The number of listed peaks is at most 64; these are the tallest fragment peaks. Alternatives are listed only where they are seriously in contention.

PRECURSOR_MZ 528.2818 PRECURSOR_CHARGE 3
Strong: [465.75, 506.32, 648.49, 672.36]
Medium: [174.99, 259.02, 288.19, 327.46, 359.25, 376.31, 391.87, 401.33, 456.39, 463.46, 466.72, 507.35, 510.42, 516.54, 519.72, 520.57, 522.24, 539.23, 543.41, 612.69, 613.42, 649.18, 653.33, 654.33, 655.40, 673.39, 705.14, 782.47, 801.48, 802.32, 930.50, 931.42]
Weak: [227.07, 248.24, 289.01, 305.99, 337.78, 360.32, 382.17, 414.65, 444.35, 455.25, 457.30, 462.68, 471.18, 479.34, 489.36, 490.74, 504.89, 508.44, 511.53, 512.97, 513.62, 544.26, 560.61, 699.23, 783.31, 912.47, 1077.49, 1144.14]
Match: (+229.16)-VDVEEEFFALR, probability 99%
Mods: a TMT 6/10/11-plex tag on the N-terminus | Mass error: -0.4 ppm | Share of listed intensity explained: 69% | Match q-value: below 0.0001 | Protein match: Proliferation marker protein Ki-67 (MKI67, P46013) | Position in protein: 1518-1528
Fragment assignments:
174.99	y1
288.19	y2
327.46	y5(2+)
359.25	y3
360.32	y3+i
391.87	y6(2+)
401.33	b5(2+)
444.35	b2
456.39	y7(2+)
465.75	b6(2+)
489.36	y4-NH3
506.32	y4
507.35	y4+i
522.24	prec-H2O(3+)
539.23	b7(2+)
543.41	b3
544.26	b3+i
612.69	b8(2+)
648.49	b9(2+)
653.33	y5
672.36	b4
673.39	b4+i
705.14	b10(2+)
782.47	y6
783.31	y6+i
801.48	b5
912.47	b6-H2O
930.50	b6
931.42	b6+i
1077.49	b7

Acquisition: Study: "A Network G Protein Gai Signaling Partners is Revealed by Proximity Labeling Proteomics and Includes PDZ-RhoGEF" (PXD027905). The sample material stems from Homo sapiens. The study used BioID2 proximity labeling in intact cells to find proteins that selectively interact with the GTP-bound (active) form of Gαi1. Biotinylated proteins from cells expressing BioID2-tagged Gαi1 constructs, including a constitutively active mutant, were compared by TMT 10-plex quantitative proteomics. All conditions are multiplexed in one pooled, fractionated sample. Enzymatic digestion was performed using trypsin. Measured on Orbitrap Fusion (CID). MS2 resolution: low (0.5 m/z tolerance).